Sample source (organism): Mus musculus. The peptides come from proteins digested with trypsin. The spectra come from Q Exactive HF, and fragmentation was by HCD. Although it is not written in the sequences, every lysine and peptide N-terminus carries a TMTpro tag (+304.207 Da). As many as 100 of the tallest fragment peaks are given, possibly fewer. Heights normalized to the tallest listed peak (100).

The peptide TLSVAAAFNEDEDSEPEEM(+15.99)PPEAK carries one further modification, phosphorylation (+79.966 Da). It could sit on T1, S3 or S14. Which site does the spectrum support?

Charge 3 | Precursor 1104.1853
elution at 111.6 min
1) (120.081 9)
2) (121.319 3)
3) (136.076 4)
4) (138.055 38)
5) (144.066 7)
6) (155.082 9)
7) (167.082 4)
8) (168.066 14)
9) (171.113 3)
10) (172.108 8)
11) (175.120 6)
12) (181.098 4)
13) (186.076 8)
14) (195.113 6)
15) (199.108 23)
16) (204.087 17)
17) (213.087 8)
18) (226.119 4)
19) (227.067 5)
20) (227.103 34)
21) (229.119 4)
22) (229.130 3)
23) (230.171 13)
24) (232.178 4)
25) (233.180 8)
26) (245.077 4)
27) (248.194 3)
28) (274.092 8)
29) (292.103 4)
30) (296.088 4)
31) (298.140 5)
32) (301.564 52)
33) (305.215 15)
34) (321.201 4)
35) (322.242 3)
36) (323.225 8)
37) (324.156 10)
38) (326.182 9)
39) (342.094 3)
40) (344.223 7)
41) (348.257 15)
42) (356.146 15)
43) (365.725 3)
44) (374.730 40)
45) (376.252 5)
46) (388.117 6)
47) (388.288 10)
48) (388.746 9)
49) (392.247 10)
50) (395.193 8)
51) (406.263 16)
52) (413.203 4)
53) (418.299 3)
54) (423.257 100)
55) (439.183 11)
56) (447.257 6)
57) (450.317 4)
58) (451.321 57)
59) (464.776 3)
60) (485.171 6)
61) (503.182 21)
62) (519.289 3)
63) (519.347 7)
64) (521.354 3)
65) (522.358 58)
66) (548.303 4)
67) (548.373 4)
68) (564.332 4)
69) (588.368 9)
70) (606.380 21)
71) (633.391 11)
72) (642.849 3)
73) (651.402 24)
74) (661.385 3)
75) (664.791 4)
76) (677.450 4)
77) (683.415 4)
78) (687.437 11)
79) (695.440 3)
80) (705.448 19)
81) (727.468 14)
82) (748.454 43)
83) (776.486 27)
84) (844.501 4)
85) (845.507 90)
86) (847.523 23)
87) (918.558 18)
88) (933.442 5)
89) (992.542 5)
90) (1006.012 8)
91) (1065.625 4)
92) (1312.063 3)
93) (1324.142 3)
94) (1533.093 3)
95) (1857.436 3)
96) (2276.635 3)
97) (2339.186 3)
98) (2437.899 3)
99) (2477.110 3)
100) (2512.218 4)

Putting the modification on S14 matches b3 at 606.380, b5 at 776.486 and b6 at 847.523; putting it on S3 does not. With the modification on S14 there is a fit to b3 at 606.380, b5 at 776.486 and b6 at 847.523; with it on T1 there is not. So it is S14: TLSVAAAFNEDEDS(+79.97)EPEEM(+15.99)PPEAK.

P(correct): 99%
Peaks accounted for:
ion	m/z
y1	451.321
y2	522.358
y3	651.402
y4	748.454
y4^2	374.730
y5	845.507
y5^2	423.257
y6	992.542
b1	406.263
b2	519.347
b3	606.380
b4	705.448
b5	776.486
b6	847.523
b7	918.558
b8	1065.625
y3-18	633.391
y4-18^2	365.725
b3-18	588.368
b4-18	687.437
a4	677.450
internal-VA	171.113
internal-PP	195.113
internal-EP-28	199.108
internal-ED-18	227.067
internal-EP	227.103
internal-ED	245.077
internal-PEA	298.140
internal-PPE	324.156
internal-EPE	356.146
internal-PPEA	395.193
internal-PEEM(+15.99)	503.182
F immonium	120.081
tag ion	305.215